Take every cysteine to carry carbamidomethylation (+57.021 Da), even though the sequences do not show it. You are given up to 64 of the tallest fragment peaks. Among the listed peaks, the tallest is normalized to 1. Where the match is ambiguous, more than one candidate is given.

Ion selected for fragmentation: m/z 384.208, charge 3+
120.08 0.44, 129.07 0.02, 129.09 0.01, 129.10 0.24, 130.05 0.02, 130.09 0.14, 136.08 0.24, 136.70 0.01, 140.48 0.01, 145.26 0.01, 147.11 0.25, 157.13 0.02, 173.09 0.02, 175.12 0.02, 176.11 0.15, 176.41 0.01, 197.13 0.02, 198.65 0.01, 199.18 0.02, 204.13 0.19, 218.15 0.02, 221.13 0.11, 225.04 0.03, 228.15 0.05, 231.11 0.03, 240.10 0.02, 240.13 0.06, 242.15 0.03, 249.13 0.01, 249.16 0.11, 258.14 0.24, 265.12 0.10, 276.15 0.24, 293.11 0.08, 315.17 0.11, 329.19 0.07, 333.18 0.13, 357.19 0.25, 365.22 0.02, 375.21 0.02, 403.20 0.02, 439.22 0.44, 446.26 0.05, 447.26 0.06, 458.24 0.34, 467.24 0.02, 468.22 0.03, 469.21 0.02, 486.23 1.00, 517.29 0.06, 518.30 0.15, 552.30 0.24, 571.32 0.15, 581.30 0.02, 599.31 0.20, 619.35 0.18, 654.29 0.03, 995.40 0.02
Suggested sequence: RAEEIIYEK
Confidence: very high, 99%
Alternatives: n/a
Chemical formula: C51H83N13O17
Calculated monoisotopic mass: 1149.6030 Da
Matched intensity: 66%
Bonds covered: 7 of 8
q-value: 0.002
Protein's organism: Trichoplusia ni
Order taken from the database: R1-A2
Fragment annotation: y(1)-H2O at 129.10, y(1)-NH3 at 130.09, Y immonium at 136.08, y(1) at 147.11, b(2) at 228.15, y(2)-H2O at 258.14, int(YE-CO) at 265.12, y(2) at 276.15, int(YE) at 293.11, a(3) at 329.19, b(3) at 357.19, y(3) at 439.22, a(4) at 458.24, b(4)-H2O at 468.22, b(4)-NH3 at 469.21, b(4) at 486.23, y(4) at 552.30, a(5) at 571.32, b(5)-H2O at 581.30, b(5) at 599.31

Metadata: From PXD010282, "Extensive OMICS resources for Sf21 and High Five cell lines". Species in the dataset: Spodoptera frugiperda and Trichoplusia ni. Sample details: strain: High Five; material: cells; extract: tryptic peptides, high pH reversed-phase prefractionated; method: MaxQuant Andromeda peak list, HCD FTMS. Digestion protease: trypsin. Where isotope peaks gave a fragment's charge, it was converted to its singly charged m/z.